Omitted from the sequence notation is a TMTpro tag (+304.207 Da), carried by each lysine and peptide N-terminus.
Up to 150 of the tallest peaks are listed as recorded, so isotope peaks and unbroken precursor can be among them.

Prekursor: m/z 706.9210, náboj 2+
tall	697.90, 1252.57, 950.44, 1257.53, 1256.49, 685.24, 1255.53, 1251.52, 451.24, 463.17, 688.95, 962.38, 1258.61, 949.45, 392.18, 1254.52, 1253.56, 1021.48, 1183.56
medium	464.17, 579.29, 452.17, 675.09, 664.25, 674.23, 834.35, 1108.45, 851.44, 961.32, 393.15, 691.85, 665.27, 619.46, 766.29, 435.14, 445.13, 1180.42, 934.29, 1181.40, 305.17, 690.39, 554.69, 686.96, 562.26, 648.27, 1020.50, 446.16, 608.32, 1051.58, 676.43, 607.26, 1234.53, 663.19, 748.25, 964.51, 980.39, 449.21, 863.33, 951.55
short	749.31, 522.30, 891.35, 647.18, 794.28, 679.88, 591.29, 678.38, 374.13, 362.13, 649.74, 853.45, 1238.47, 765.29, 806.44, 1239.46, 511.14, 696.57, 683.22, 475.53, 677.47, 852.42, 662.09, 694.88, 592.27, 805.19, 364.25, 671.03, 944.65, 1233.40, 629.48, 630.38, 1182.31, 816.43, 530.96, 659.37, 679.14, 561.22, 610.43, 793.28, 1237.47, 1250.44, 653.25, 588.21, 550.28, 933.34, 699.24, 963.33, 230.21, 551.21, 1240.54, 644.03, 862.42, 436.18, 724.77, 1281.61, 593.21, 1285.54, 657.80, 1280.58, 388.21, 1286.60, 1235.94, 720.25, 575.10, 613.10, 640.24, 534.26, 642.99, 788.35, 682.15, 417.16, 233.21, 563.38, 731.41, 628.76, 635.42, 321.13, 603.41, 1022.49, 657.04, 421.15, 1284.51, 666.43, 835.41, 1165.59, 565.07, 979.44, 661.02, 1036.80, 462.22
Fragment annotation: b1 at 362.13 | a2 at 421.15 | b2 at 449.21 | y1 at 451.24 | y1 M+1 at 452.17 | y2 at 522.30 | a3 at 534.26 | y3 at 579.29 | b4 at 619.46 | precursor-H2O++ at 697.90 | b6-H2O at 816.43 | b6 at 834.35 | b6 M+1 at 835.41 | y6 at 851.44 | y6 M+1 at 852.42 | b7 at 891.35 | b8 at 962.38 | b8 M+1 at 963.33 | y7 at 964.51 | y8 at 1051.58
Likeliest peptide: GSLGSQGAK (0.98)
Share of listed intensity explained: 20%
Protein's organism: Homo sapiens
Order not fixed by the main ion series: S5-Q6

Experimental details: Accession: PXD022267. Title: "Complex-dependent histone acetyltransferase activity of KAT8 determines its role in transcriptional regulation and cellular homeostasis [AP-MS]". Sample source (organism): Homo sapiens. Sample conditions: strain: THP-1; material: cells, anti-FLAG immunoprecipitate; treatment: anti-FLAG pull-down; mixed bait: parental, FLAG-KANSL2, FLAG-KANSL3, FLAG-KAT8. Protein cleavage by trypsin. The spectra come from Orbitrap Fusion Lumos, and fragmentation was by CID. Expect fragment mass errors of up to 0.5 m/z.